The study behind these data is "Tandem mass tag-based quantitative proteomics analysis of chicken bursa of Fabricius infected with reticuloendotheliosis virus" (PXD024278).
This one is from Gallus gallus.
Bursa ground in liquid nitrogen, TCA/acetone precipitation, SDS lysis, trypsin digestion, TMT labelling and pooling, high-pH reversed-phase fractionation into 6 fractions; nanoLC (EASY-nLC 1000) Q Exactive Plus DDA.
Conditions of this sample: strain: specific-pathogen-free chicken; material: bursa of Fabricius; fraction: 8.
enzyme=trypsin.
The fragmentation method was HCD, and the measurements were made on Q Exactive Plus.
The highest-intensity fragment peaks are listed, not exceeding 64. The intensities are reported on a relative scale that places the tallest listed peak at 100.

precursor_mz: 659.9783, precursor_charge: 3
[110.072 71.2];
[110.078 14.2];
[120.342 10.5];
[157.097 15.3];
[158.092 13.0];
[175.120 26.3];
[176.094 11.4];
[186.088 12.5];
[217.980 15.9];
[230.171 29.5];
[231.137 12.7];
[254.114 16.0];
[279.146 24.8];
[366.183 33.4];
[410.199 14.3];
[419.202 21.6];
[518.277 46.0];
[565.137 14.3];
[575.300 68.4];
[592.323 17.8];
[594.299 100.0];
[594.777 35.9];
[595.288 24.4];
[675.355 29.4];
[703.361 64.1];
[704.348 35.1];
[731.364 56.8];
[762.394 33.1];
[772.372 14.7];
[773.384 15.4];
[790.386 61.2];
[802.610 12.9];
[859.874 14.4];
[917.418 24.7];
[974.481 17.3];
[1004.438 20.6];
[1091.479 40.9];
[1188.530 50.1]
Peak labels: y1 = 175.120 | y6 = 594.299 | y7 = 731.364 | y7++ = 366.183 | y9 = 917.418 | y10 = 1004.438 | y11 = 1091.479 | y12 = 1188.530 | y12++ = 594.777 | b4 = 518.277 | b5 = 575.300 | b6 = 703.361 | b7 = 790.386 | b9 = 974.481 | y1-NH3 = 158.092 | y4-NH3 = 419.202 | b7-H2O = 772.372 | a7 = 762.394 | internal GQ = 186.088 | immonium H = 110.072 | tag ion = 230.171
Match: (+229.16)-GSGSGQSPSSGQ(+0.98)HGTGFGR
Conf.: confident, 98%
Also possible: none
Elemental formula: C77[13C]4H125N26[15N]O31 | Mass error: -0.4 ppm | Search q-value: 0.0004 | Measured neutral mass: 1976.913 Da | Residues the ladder does not order: G1-S4, G11-Q12, G14-G18